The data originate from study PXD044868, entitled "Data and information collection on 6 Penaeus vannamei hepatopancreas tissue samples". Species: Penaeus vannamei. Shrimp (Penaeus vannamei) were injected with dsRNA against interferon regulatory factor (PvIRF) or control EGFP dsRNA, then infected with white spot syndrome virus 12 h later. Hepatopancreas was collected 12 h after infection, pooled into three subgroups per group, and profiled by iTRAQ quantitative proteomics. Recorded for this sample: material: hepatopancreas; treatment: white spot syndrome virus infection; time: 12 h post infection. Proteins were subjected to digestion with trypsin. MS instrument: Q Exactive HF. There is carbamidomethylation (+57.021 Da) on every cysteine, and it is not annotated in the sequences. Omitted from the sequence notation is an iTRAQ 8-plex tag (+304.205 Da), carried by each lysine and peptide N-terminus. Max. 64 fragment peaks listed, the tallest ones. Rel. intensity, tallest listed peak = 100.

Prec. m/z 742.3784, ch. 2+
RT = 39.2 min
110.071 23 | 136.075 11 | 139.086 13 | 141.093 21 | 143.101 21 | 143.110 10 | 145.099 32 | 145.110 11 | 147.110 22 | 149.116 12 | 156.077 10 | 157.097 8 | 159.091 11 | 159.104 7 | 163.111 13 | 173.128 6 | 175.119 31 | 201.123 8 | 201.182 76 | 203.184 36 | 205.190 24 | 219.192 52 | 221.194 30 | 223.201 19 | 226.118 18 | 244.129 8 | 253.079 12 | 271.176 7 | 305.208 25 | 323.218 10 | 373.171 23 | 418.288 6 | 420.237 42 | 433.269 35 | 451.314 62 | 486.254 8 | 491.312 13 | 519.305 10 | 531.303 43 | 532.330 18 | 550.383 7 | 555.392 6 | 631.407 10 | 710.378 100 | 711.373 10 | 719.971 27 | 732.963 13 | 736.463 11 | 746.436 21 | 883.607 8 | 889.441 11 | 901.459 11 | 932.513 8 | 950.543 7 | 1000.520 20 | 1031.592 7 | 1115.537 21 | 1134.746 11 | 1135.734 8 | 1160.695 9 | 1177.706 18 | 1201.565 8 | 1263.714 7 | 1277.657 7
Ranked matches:
  DVM(+15.99)TADGWLR (prob. 90%)
Elemental formula: C57[13C]7H102N17[15N]O20S
Precursor error: -1.4 ppm
Explained intensity: 24%
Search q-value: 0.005
Protein's organism: Penaeus vannamei
Order not shown by the fragments: M3-D6, G7-L9
Peak identities:
p-CH4SO++	710.378
y4	531.303
b1	420.237
y1	175.119
y9-CH4SO	1000.520
a2	491.312
imm(W)	159.091
y8-CH4SO	901.459
b2	519.305
y2-NH3	271.176
Probable co-eluting peptide: QVVDWVK, charge 2, m/z 741.44; its peaks: y2 550.383, b3 631.407, y3 736.463, b4 746.436, b5 932.513